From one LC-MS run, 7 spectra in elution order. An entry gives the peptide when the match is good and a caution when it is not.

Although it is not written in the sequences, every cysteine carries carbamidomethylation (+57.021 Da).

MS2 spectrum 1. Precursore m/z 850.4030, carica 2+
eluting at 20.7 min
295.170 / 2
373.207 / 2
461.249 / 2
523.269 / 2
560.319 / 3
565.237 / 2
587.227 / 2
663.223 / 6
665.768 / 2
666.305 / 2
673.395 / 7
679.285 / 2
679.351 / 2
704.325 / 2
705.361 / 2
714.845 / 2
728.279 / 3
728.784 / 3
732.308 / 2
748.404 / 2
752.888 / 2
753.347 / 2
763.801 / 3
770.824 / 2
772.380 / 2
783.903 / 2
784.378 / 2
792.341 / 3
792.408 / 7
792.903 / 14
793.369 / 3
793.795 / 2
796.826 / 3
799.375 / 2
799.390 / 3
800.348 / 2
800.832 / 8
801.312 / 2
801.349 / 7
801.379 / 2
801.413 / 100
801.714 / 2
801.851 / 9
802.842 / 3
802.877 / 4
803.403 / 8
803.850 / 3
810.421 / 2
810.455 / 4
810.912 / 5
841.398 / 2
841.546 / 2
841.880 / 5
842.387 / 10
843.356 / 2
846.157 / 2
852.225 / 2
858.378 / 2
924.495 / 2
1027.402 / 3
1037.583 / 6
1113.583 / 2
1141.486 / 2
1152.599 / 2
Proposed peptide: RHSS[Phospho]DINHLVTQGR (tentative); alternatively RHS[Phospho]SDINHLVTQGR (tentative)
Peak identities (first sequence):
295.170 / 2 [n/a]
373.207 / 2 [n/a]
461.249 / 2 [y4+]
523.269 / 2 [n/a]
560.319 / 3 [y5+]
565.237 / 2 [b5-H3PO4+]
587.227 / 2 [n/a]
663.223 / 6 [b5+]
665.768 / 2 [n/a]
666.305 / 2 [n/a]
673.395 / 7 [y6+]
679.285 / 2 [n/a]
679.351 / 2 [n/a]
704.325 / 2 [n/a]
705.361 / 2 [n/a]
714.845 / 2 [n/a]
728.279 / 3 [n/a]
728.784 / 3 [n/a]
732.308 / 2 [n/a]
748.404 / 2 [n/a]
752.888 / 2 [n/a]
753.347 / 2 [n/a]
763.801 / 3 [n/a]
770.824 / 2 [n/a]
772.380 / 2 [n/a]
783.903 / 2 [n/a]
784.378 / 2 [n/a]
792.341 / 3 [n/a]
792.408 / 7 [n/a]
792.903 / 14 [n/a]
793.369 / 3 [n/a]
793.795 / 2 [n/a]
796.826 / 3 [n/a]
799.375 / 2 [n/a]
799.390 / 3 [n/a]
800.348 / 2 [n/a]
800.832 / 8 [n/a]
801.312 / 2 [n/a]
801.349 / 7 [n/a]
801.379 / 2 [n/a]
801.413 / 100 [p-H3PO4++]
801.714 / 2 [n/a]
801.851 / 9 [n/a]
802.842 / 3 [n/a]
802.877 / 4 [n/a]
803.403 / 8 [n/a]
803.850 / 3 [n/a]
810.421 / 2 [n/a]
810.455 / 4 [y7+]
810.912 / 5 [n/a]
841.398 / 2 [p-H2O++]
841.546 / 2 [n/a]
841.880 / 5 [p-NH3++]
842.387 / 10 [p-NH3++ 13C]
843.356 / 2 [n/a]
846.157 / 2 [n/a]
852.225 / 2 [n/a]
858.378 / 2 [n/a]
924.495 / 2 [y8+]
1027.402 / 3 [b8+]
1037.583 / 6 [y9+]
1113.583 / 2 [n/a]
1141.486 / 2 [n/a]
1152.599 / 2 [y10+]

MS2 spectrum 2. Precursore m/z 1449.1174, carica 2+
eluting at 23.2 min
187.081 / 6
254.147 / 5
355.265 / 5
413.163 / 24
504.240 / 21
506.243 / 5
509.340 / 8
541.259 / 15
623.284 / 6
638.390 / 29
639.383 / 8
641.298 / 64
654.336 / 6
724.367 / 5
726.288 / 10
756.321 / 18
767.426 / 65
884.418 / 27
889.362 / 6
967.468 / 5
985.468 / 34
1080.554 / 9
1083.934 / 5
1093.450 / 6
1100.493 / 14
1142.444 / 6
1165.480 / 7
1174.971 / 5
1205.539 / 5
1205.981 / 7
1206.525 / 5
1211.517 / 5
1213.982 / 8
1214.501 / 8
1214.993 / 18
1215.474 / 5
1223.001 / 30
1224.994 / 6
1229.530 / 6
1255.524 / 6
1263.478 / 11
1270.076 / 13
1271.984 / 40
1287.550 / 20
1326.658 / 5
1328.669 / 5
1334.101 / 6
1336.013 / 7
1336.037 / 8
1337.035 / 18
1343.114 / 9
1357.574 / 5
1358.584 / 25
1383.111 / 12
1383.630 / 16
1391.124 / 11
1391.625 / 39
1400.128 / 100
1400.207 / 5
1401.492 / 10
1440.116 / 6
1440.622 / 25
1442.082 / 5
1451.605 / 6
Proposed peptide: LLKPGEEPSEYT[Phospho]DEEDTKDHNKQD (good); alternatively LLKPGEEPS[Phospho]EYTDEEDTKDHNKQD (speculative)
Modifications: phosphorylation on T12
Precursor error: -2.9 ppm
Bond coverage: 14 of 23
Peak identities (first sequence):
187.081 / 6 [n/a]
254.147 / 5 [n/a]
355.265 / 5 [b3+]
413.163 / 24 [internal-PGEE]
504.240 / 21 [y4+]
506.243 / 5 [n/a]
509.340 / 8 [b5+]
541.259 / 15 [n/a]
623.284 / 6 [y5-H2O+]
638.390 / 29 [b6+]
639.383 / 8 [n/a]
641.298 / 64 [y5+]
654.336 / 6 [n/a]
724.367 / 5 [n/a]
726.288 / 10 [n/a]
756.321 / 18 [y6+]
767.426 / 65 [b7+]
884.418 / 27 [y7+]
889.362 / 6 [n/a]
967.468 / 5 [n/a]
985.468 / 34 [y8+]
1080.554 / 9 [b10+]
1083.934 / 5 [n/a]
1093.450 / 6 [n/a]
1100.493 / 14 [y9+]
1142.444 / 6 [n/a]
1165.480 / 7 [n/a]
1174.971 / 5 [n/a]
1205.539 / 5 [b21-H3PO4++]
1205.981 / 7 [n/a]
1206.525 / 5 [n/a]
1211.517 / 5 [y10-H2O+]
1213.982 / 8 [n/a]
1214.501 / 8 [n/a]
1214.993 / 18 [n/a]
1215.474 / 5 [n/a]
1223.001 / 30 [y21-H3PO4++]
1224.994 / 6 [n/a]
1229.530 / 6 [y10+]
1255.524 / 6 [n/a]
1263.478 / 11 [y21-NH3++]
1270.076 / 13 [n/a]
1271.984 / 40 [y21++]
1287.550 / 20 [n/a]
1326.658 / 5 [b12-H3PO4+]
1328.669 / 5 [n/a]
1334.101 / 6 [n/a]
1336.013 / 7 [n/a]
1336.037 / 8 [y22++]
1337.035 / 18 [n/a]
1343.114 / 9 [n/a]
1357.574 / 5 [n/a]
1358.584 / 25 [y11+]
1383.111 / 12 [n/a]
1383.630 / 16 [n/a]
1391.124 / 11 [n/a]
1391.625 / 39 [n/a]
1400.128 / 100 [p-H3PO4++]
1400.207 / 5 [n/a]
1401.492 / 10 [n/a]
1440.116 / 6 [p-H2O++]
1440.622 / 25 [n/a]
1442.082 / 5 [n/a]
1451.605 / 6 [n/a]

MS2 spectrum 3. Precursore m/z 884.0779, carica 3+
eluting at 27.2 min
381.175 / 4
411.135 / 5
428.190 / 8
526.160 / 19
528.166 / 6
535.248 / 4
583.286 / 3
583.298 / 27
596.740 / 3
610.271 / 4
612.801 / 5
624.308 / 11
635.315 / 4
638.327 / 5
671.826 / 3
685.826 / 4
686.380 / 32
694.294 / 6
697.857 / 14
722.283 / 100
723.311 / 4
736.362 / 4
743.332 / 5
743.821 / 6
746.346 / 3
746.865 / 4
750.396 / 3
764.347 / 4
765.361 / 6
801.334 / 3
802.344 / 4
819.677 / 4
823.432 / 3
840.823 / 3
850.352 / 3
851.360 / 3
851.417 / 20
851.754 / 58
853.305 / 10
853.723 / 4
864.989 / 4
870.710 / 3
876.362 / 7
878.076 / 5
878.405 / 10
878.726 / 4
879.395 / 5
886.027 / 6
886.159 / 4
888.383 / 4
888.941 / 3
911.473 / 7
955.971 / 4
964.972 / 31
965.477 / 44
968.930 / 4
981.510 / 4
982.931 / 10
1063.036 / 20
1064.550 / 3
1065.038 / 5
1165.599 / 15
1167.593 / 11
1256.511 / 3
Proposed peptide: RS[Phospho]SDPVPGPPADTQPSASHPGGQSLK (tentative); alternatively RSS[Phospho]DPVPGPPADTQPSASHPGGQSLK (speculative)
Peak identities (first sequence):
381.175 / 4 [internal-PPAD]
411.135 / 5 [b3+]
428.190 / 8 [b4-H3PO4+]
526.160 / 19 [b4+]
528.166 / 6 [n/a]
535.248 / 4 [internal-PGPPAD]
583.286 / 3 [n/a]
583.298 / 27 [y12++]
596.740 / 3 [n/a]
610.271 / 4 [n/a]
612.801 / 5 [n/a]
624.308 / 11 [b6-H3PO4+]
635.315 / 4 [n/a]
638.327 / 5 [y13-H2O++]
671.826 / 3 [n/a]
685.826 / 4 [n/a]
686.380 / 32 [y7+]
694.294 / 6 [a6+]
697.857 / 14 [y14++]
722.283 / 100 [b6+]
723.311 / 4 [n/a]
736.362 / 4 [n/a]
743.332 / 5 [b14++]
743.821 / 6 [n/a]
746.346 / 3 [n/a]
746.865 / 4 [y15-NH3++]
750.396 / 3 [n/a]
764.347 / 4 [n/a]
765.361 / 6 [n/a]
801.334 / 3 [b7-H2O+]
802.344 / 4 [n/a]
819.677 / 4 [n/a]
823.432 / 3 [y8+]
840.823 / 3 [n/a]
850.352 / 3 [n/a]
851.360 / 3 [n/a]
851.417 / 20 [p-H3PO4+++]
851.754 / 58 [p-H3PO4+++ 13C]
853.305 / 10 [n/a]
853.723 / 4 [n/a]
864.989 / 4 [n/a]
870.710 / 3 [n/a]
876.362 / 7 [b8+]
878.076 / 5 [p-H2O+++]
878.405 / 10 [p-NH3+++]
878.726 / 4 [n/a]
879.395 / 5 [n/a]
886.027 / 6 [n/a]
886.159 / 4 [n/a]
888.383 / 4 [n/a]
888.941 / 3 [n/a]
911.473 / 7 [n/a]
955.971 / 4 [y20-H2O++]
964.972 / 31 [y20++]
965.477 / 44 [y20++ 13C]
968.930 / 4 [n/a]
981.510 / 4 [y10+]
982.931 / 10 [b19++]
1063.036 / 20 [y22++]
1064.550 / 3 [n/a]
1065.038 / 5 [n/a]
1165.599 / 15 [y12+]
1167.593 / 11 [n/a]
1256.511 / 3 [b12+]

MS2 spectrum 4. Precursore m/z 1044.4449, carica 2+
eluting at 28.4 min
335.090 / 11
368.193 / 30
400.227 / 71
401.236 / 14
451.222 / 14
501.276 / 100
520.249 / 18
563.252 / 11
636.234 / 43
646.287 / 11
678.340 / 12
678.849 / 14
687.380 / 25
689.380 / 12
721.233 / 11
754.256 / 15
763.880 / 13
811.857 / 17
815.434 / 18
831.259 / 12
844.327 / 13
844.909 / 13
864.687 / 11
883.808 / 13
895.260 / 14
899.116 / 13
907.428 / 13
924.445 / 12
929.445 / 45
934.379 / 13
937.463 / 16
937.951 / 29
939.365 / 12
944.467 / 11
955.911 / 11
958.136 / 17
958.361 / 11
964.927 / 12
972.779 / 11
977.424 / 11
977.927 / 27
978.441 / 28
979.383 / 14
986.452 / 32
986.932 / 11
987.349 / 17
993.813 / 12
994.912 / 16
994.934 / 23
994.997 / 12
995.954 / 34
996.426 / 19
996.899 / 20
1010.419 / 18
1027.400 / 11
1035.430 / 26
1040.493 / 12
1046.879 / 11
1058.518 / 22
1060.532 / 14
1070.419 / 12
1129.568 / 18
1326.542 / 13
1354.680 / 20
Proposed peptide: QGS[Phospho]ITS[Phospho]PQANEQSVTPQR (fair); alternatively QGSIT[Phospho]S[Phospho]PQANEQSVTPQR (speculative); alternatively QGS[Phospho]IT[Phospho]SPQANEQSVTPQR (speculative)
Peak identities (first sequence):
335.090 / 11 [n/a]
368.193 / 30 [b4-H3PO4+]
400.227 / 71 [y3+]
401.236 / 14 [n/a]
451.222 / 14 [n/a]
501.276 / 100 [y4+]
520.249 / 18 [n/a]
563.252 / 11 [n/a]
636.234 / 43 [b6-H3PO4+]
646.287 / 11 [n/a]
678.340 / 12 [n/a]
678.849 / 14 [n/a]
687.380 / 25 [y6+]
689.380 / 12 [n/a]
721.233 / 11 [n/a]
754.256 / 15 [n/a]
763.880 / 13 [n/a]
811.857 / 17 [y14++]
815.434 / 18 [y7+]
831.259 / 12 [b7+]
844.327 / 13 [n/a]
844.909 / 13 [n/a]
864.687 / 11 [n/a]
883.808 / 13 [n/a]
895.260 / 14 [n/a]
899.116 / 13 [n/a]
907.428 / 13 [n/a]
924.445 / 12 [n/a]
929.445 / 45 [n/a]
934.379 / 13 [n/a]
937.463 / 16 [n/a]
937.951 / 29 [n/a]
939.365 / 12 [n/a]
944.467 / 11 [y8+]
955.911 / 11 [n/a]
958.136 / 17 [n/a]
958.361 / 11 [n/a]
964.927 / 12 [n/a]
972.779 / 11 [n/a]
977.424 / 11 [n/a]
977.927 / 27 [n/a]
978.441 / 28 [n/a]
979.383 / 14 [n/a]
986.452 / 32 [n/a]
986.932 / 11 [n/a]
987.349 / 17 [n/a]
993.813 / 12 [n/a]
994.912 / 16 [n/a]
994.934 / 23 [n/a]
994.997 / 12 [n/a]
995.954 / 34 [n/a]
996.426 / 19 [n/a]
996.899 / 20 [n/a]
1010.419 / 18 [n/a]
1027.400 / 11 [n/a]
1035.430 / 26 [p-H2O++]
1040.493 / 12 [y9-H2O+]
1046.879 / 11 [n/a]
1058.518 / 22 [y9+]
1060.532 / 14 [n/a]
1070.419 / 12 [n/a]
1129.568 / 18 [y10+]
1326.542 / 13 [n/a]
1354.680 / 20 [y12+]

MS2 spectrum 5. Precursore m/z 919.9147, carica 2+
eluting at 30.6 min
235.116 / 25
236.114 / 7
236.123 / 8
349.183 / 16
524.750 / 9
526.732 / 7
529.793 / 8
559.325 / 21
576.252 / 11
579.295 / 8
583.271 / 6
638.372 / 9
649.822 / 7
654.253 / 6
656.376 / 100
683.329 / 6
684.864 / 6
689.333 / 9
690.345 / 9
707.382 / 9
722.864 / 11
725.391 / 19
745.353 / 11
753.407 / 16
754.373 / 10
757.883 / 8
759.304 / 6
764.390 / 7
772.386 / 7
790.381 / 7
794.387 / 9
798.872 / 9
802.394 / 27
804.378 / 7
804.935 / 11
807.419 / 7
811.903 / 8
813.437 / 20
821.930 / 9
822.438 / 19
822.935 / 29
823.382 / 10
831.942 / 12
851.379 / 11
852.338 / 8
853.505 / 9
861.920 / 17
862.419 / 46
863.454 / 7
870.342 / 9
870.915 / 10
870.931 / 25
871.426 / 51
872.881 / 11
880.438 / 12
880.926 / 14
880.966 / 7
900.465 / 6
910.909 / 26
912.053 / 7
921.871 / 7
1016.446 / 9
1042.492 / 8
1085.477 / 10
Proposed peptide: HPTGNS[Phospho]ITKS[Phospho]PPLMAK (fair); alternatively HPT[Phospho]GNSITKS[Phospho]PPLMAK (speculative); alternatively HPTGNSIT[Phospho]KS[Phospho]PPLMAK (speculative)
Peak identities (first sequence):
235.116 / 25 [b2+]
236.114 / 7 [n/a]
236.123 / 8 [n/a]
349.183 / 16 [y3+]
524.750 / 9 [n/a]
526.732 / 7 [n/a]
529.793 / 8 [n/a]
559.325 / 21 [y5+]
576.252 / 11 [b6-H3PO4+]
579.295 / 8 [n/a]
583.271 / 6 [n/a]
638.372 / 9 [n/a]
649.822 / 7 [n/a]
654.253 / 6 [n/a]
656.376 / 100 [y6+]
683.329 / 6 [n/a]
684.864 / 6 [n/a]
689.333 / 9 [b7-H3PO4+]
690.345 / 9 [n/a]
707.382 / 9 [n/a]
722.864 / 11 [n/a]
725.391 / 19 [y7-H3PO4+]
745.353 / 11 [n/a]
753.407 / 16 [n/a]
754.373 / 10 [n/a]
757.883 / 8 [n/a]
759.304 / 6 [n/a]
764.390 / 7 [n/a]
772.386 / 7 [n/a]
790.381 / 7 [b8-H3PO4+]
794.387 / 9 [n/a]
798.872 / 9 [n/a]
802.394 / 27 [y15-H3PO4++]
804.378 / 7 [n/a]
804.935 / 11 [n/a]
807.419 / 7 [n/a]
811.903 / 8 [n/a]
813.437 / 20 [n/a]
821.930 / 9 [n/a]
822.438 / 19 [n/a]
822.935 / 29 [n/a]
823.382 / 10 [y7+]
831.942 / 12 [n/a]
851.379 / 11 [y15++]
852.338 / 8 [n/a]
853.505 / 9 [n/a]
861.920 / 17 [n/a]
862.419 / 46 [n/a]
863.454 / 7 [n/a]
870.342 / 9 [b8-H2O+]
870.915 / 10 [n/a]
870.931 / 25 [p-H3PO4++]
871.426 / 51 [p-H3PO4++ 13C]
872.881 / 11 [n/a]
880.438 / 12 [n/a]
880.926 / 14 [n/a]
880.966 / 7 [n/a]
900.465 / 6 [n/a]
910.909 / 26 [p-H2O++]
912.053 / 7 [n/a]
921.871 / 7 [n/a]
1016.446 / 9 [b9+]
1042.492 / 8 [n/a]
1085.477 / 10 [b10-H3PO4+]

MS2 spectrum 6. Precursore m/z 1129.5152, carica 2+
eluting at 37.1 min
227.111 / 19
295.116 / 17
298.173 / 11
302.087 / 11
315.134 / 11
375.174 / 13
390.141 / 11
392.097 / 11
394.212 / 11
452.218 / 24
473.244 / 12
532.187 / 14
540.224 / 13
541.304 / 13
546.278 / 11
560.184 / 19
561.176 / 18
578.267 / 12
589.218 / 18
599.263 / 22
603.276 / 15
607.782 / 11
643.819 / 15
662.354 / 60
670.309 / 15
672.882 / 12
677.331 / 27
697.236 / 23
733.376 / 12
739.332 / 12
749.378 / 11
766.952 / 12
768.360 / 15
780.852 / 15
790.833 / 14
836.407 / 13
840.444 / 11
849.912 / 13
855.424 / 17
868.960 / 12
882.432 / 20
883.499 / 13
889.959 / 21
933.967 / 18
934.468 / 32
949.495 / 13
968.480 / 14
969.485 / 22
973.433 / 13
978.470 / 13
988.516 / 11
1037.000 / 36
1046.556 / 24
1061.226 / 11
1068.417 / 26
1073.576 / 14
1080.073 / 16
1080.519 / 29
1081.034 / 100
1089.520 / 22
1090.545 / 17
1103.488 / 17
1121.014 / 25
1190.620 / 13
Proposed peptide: SHS[Phospho]PAHASNVGSPLSSPLSSMK (good); alternatively S[Phospho]HSPAHASNVGSPLSSPLSSMK (speculative)
Modifications: phosphorylation on S3
Precursor error: -1.8 ppm
Bond coverage: 10 of 21
Peak identities (first sequence):
227.111 / 19 [n/a]
295.116 / 17 [n/a]
298.173 / 11 [internal-SPL]
302.087 / 11 [n/a]
315.134 / 11 [n/a]
375.174 / 13 [n/a]
390.141 / 11 [n/a]
392.097 / 11 [b3+]
394.212 / 11 [n/a]
452.218 / 24 [y4+]
473.244 / 12 [n/a]
532.187 / 14 [a5+]
540.224 / 13 [n/a]
541.304 / 13 [n/a]
546.278 / 11 [n/a]
560.184 / 19 [b5+]
561.176 / 18 [n/a]
578.267 / 12 [internal-PAHASN]
589.218 / 18 [n/a]
599.263 / 22 [b6-H3PO4+]
603.276 / 15 [n/a]
607.782 / 11 [n/a]
643.819 / 15 [n/a]
662.354 / 60 [y6+]
670.309 / 15 [b7-H3PO4+]
672.882 / 12 [n/a]
677.331 / 27 [n/a]
697.236 / 23 [b6+]
733.376 / 12 [n/a]
739.332 / 12 [n/a]
749.378 / 11 [y7+]
766.952 / 12 [n/a]
768.360 / 15 [n/a]
780.852 / 15 [n/a]
790.833 / 14 [n/a]
836.407 / 13 [y8+]
840.444 / 11 [n/a]
849.912 / 13 [y17++]
855.424 / 17 [n/a]
868.960 / 12 [n/a]
882.432 / 20 [n/a]
883.499 / 13 [n/a]
889.959 / 21 [n/a]
933.967 / 18 [y19++]
934.468 / 32 [y19++ 13C]
949.495 / 13 [y9+]
968.480 / 14 [y20-H3PO4++]
969.485 / 22 [n/a]
973.433 / 13 [n/a]
978.470 / 13 [n/a]
988.516 / 11 [n/a]
1037.000 / 36 [y21-H3PO4++]
1046.556 / 24 [y10+]
1061.226 / 11 [n/a]
1068.417 / 26 [b10+]
1073.576 / 14 [n/a]
1080.073 / 16 [n/a]
1080.519 / 29 [p-H3PO4++]
1081.034 / 100 [n/a]
1089.520 / 22 [n/a]
1090.545 / 17 [n/a]
1103.488 / 17 [n/a]
1121.014 / 25 [p-NH3++]
1190.620 / 13 [y12+]

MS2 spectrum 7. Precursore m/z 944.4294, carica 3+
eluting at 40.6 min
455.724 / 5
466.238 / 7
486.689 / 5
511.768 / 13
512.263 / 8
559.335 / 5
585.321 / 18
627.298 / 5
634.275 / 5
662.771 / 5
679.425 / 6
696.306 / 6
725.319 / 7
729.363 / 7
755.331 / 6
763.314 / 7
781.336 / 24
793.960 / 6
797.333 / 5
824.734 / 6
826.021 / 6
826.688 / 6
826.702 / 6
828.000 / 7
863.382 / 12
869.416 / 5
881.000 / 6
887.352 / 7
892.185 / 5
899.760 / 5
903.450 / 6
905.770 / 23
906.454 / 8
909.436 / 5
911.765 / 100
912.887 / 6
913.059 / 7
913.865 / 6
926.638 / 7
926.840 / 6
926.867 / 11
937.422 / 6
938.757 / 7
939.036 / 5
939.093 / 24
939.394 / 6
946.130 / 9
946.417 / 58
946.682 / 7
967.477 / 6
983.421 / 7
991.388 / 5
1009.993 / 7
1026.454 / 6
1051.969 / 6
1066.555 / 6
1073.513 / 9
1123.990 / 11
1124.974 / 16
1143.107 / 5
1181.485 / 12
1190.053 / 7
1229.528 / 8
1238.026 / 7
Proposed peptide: GSVILDSGHLSTASSS[Phospho]DDLKGEEGSFR (speculative); alternatively GSVILDSGHLSTAS[Phospho]SSDDLKGEEGSFR (speculative); alternatively GSVILDSGHLSTASS[Phospho]SDDLKGEEGSFR (speculative); alternatively GSVILDSGHLST[Phospho]ASSSDDLKGEEGSFR (speculative)
Peak identities (first sequence):
455.724 / 5 [n/a]
466.238 / 7 [y4+]
486.689 / 5 [n/a]
511.768 / 13 [y9++]
512.263 / 8 [n/a]
559.335 / 5 [n/a]
585.321 / 18 [b6+]
627.298 / 5 [n/a]
634.275 / 5 [n/a]
662.771 / 5 [n/a]
679.425 / 6 [n/a]
696.306 / 6 [n/a]
725.319 / 7 [n/a]
729.363 / 7 [b8+]
755.331 / 6 [n/a]
763.314 / 7 [n/a]
781.336 / 24 [y7+]
793.960 / 6 [n/a]
797.333 / 5 [y14++]
824.734 / 6 [n/a]
826.021 / 6 [n/a]
826.688 / 6 [n/a]
826.702 / 6 [n/a]
828.000 / 7 [n/a]
863.382 / 12 [y24+++]
869.416 / 5 [n/a]
881.000 / 6 [n/a]
887.352 / 7 [n/a]
892.185 / 5 [n/a]
899.760 / 5 [n/a]
903.450 / 6 [n/a]
905.770 / 23 [n/a]
906.454 / 8 [n/a]
909.436 / 5 [y8+]
911.765 / 100 [p-H3PO4+++]
912.887 / 6 [n/a]
913.059 / 7 [n/a]
913.865 / 6 [n/a]
926.638 / 7 [n/a]
926.840 / 6 [n/a]
926.867 / 11 [y17++]
937.422 / 6 [n/a]
938.757 / 7 [p-NH3+++]
939.036 / 5 [n/a]
939.093 / 24 [n/a]
939.394 / 6 [n/a]
946.130 / 9 [n/a]
946.417 / 58 [n/a]
946.682 / 7 [n/a]
967.477 / 6 [n/a]
983.421 / 7 [y18++]
991.388 / 5 [n/a]
1009.993 / 7 [n/a]
1026.454 / 6 [n/a]
1051.969 / 6 [y19++]
1066.555 / 6 [b11+]
1073.513 / 9 [n/a]
1123.990 / 11 [y21++]
1124.974 / 16 [n/a]
1143.107 / 5 [n/a]
1181.485 / 12 [y22++]
1190.053 / 7 [n/a]
1229.528 / 8 [y23-NH3++]
1238.026 / 7 [y23++]

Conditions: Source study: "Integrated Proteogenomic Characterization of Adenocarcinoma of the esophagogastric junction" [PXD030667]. The origin of the sample is Homo sapiens. Enzyme used for proteolysis: trypsin. Note that the instrument was autoflex.